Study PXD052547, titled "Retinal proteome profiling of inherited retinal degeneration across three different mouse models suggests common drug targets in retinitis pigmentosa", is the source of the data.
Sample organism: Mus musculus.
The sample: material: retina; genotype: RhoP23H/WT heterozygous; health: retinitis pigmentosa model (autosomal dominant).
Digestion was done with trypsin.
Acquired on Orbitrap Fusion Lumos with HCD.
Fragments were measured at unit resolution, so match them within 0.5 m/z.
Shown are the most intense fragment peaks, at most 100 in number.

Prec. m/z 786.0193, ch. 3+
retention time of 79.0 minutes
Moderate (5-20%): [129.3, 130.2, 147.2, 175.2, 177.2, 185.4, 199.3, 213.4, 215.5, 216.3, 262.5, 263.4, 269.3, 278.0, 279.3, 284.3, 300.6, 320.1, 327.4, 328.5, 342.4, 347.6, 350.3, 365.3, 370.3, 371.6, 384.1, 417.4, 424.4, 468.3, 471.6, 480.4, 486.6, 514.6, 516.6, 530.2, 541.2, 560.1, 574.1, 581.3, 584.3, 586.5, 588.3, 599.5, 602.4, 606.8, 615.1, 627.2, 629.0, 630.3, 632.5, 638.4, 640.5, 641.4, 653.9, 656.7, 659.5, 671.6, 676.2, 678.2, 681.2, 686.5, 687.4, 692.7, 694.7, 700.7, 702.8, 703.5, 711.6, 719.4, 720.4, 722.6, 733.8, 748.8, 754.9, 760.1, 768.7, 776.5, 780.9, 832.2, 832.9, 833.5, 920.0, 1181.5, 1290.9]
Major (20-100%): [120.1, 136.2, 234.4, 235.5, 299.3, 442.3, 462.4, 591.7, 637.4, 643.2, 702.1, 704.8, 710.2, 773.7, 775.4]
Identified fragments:
120.1 Imm-F
129.3 y1-H2O
136.2 Imm-Y
147.2 y1
216.3 y2-H2O
234.4 y2
299.3 a2
327.4 b2
347.6 y3
424.4 b3-H2O
442.3 b3
462.4 y4
486.6 b7^2
591.7 y11^2 or y5
686.5 y6-H2O
704.8 y6
719.4 b11^2
773.7 y14^2
775.4 y7
776.5 y7 iso1
Proposed peptide: YYDPK(carb)TC(cam)GFDFSGALEDISK
ID confidence: probable, 90%
Modified residues: carbamylation on K5 and carbamidomethylation on C7
Elemental formula: C105H150N24O36S
Precursor mass error: -0.2 ppm
Intensity explained: 37%
Backbone bonds with an ion: 11 of 19
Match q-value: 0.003
From protein: Aspartate aminotransferase, mitochondrial (Got2, P05202)
Order not fixed by the main ion series: P4-T6, G8-F11, S12-G13, L15-E16